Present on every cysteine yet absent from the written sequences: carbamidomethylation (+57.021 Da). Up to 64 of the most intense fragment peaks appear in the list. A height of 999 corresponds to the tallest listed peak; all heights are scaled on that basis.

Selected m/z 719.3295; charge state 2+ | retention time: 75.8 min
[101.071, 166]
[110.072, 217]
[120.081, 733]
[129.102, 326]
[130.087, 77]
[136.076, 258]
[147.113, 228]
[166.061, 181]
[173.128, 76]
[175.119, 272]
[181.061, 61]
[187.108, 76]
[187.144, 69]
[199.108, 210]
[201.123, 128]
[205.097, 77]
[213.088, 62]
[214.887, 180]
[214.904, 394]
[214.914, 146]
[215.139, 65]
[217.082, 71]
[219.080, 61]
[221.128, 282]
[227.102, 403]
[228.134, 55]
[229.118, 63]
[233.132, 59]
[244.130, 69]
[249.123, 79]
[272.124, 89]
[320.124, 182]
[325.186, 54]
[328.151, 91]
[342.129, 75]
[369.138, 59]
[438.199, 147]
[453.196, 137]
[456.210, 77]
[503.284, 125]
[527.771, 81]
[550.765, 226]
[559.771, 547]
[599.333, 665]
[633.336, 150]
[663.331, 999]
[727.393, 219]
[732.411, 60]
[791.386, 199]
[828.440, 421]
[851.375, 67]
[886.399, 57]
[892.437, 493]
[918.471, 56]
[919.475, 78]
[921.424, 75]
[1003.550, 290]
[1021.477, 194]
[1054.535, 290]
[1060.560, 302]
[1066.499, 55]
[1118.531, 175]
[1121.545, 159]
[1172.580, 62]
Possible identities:
1. FGDPETQPIMM(ox)R (55%)
2. FGDPETQPIM(ox)MR (45%)
The fragments leave the site open.
Annotated peaks, taking the likeliest candidate:
101.071	imm(Q)
120.081	imm(F)
175.119	y1
205.097	b2
320.124	b3
328.151	int. PET
342.129	int. DPE
453.196	y3
456.210	int. PETQ
527.771	y9-CH4SO++
550.765	y9-H2O++
559.771	y9++
599.333	y5-CH4SO
663.331	y5
727.393	y6-CH4SO
791.386	y6
828.440	y7-CH4SO
892.437	y7
1021.477	y8
1054.535	y9-CH4SO
1118.531	y9

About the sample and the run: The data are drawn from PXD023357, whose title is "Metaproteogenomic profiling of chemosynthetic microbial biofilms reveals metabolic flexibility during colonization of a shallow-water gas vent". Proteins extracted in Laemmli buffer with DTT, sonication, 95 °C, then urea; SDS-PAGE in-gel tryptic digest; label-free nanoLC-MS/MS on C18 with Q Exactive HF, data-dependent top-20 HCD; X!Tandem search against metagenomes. Conditions of this sample: organism: microbial mat metagenome (Epsilon- and Gammaproteobacteria); material: filamentous microbial biofilm; setting: shallow-water marine gas vent, about 3 m depth; extract: total protein, Laemmli buffer and urea, in-gel trypsin digest; method: label-free nanoLC-MS/MS, C18, Q Exactive HF, data-dependent acquisition. Enzymatic digestion was performed using trypsin.